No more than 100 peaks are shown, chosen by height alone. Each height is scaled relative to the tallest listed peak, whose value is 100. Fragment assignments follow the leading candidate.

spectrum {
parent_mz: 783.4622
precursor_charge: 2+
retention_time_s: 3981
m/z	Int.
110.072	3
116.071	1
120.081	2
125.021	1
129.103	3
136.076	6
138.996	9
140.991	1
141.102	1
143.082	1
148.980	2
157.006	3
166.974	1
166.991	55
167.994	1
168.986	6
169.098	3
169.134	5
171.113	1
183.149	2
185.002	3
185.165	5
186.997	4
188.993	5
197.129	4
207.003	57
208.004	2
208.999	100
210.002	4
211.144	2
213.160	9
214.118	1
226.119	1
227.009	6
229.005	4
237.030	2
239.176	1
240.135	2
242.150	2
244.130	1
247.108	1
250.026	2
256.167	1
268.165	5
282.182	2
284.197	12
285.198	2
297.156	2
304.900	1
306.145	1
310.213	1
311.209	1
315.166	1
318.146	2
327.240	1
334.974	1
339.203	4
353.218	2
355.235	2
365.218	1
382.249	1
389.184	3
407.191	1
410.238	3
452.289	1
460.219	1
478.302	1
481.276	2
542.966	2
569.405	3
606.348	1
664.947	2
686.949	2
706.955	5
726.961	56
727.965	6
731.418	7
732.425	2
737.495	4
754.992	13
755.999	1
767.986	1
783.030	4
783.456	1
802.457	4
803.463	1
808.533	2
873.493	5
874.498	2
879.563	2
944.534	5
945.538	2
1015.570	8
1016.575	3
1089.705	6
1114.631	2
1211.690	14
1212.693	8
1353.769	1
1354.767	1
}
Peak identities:
  731.418 y7
  802.457 y8
  873.493 y9
  944.534 y10
  1015.570 y11
  1114.631 y12
  1211.690 y13
  606.348 y13²⁺
  1353.769 y15
  213.160 b2
  284.197 b3
  355.235 b4
  452.289 b5
  185.165 a2
  327.240 a4
  120.081 F immonium
  285.198 b3 isotope
  732.425 y7 isotope
  803.463 y8 isotope
  874.498 y9 isotope
  945.538 y10 isotope
  1016.575 y11 isotope
  1212.693 y13 isotope
  1354.767 y15 isotope
Candidate peptides:
1. LVAAPVAAAAPVFAARA, probability 99%
Monoisotopic mass: 1564.9089 Da
Protein's organism: Hermetia illucens

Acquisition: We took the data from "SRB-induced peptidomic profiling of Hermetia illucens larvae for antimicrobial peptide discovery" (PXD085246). The sample material stems from Hermetia illucens. The sample: material: whole larvae; time: fifth-instar larvae, 24 h after challenge; treatment: untreated control; extract: 8 M urea lysate, ultrafiltration filtrate (peptides). Enzyme field: none; sample not digested. Spectra from Q Exactive HF-X, fragmentation method HCD.